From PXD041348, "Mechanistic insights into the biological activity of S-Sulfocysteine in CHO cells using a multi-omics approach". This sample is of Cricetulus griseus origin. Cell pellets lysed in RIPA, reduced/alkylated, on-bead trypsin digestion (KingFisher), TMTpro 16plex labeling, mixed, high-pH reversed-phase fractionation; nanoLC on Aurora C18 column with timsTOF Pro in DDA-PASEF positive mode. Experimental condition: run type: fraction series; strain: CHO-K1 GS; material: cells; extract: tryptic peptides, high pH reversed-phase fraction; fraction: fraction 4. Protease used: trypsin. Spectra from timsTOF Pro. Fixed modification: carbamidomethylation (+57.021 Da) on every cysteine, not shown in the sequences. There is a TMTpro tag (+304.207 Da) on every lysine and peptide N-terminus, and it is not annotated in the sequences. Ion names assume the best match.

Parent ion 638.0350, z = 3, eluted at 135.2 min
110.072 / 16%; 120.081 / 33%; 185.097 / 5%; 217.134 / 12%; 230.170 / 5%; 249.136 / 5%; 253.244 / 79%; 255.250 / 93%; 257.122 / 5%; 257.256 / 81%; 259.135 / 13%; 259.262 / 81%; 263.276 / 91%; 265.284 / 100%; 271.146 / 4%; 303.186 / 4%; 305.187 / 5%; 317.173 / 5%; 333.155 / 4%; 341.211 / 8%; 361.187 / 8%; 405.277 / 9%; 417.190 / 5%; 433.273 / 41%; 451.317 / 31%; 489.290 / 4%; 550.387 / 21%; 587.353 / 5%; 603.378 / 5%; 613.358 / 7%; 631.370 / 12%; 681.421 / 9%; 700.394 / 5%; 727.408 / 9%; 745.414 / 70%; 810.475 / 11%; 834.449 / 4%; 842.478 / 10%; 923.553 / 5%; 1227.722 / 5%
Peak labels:
y1 +K: 451.317
y2 +V: 550.387
y3 +M: 681.421
y4 +E: 810.475
y5 +L: 923.553
b1 +Q: 433.273
b3 +PT: 631.370
b4 +N: 745.414
b5 +P: 842.478
b3-H2O: 613.358
b4-H2O: 727.408
a1: 405.277
a3: 603.378
F immonium: 120.081
Rank 1: QPTNPFLEMVK (very high)
Elemental formula: C75[13C]14H144N16[15N]4O23S
Intensity explained: 29%
Backbone bonds with an ion: 9 of 10
Residues whose order the peaks leave open: P2-T3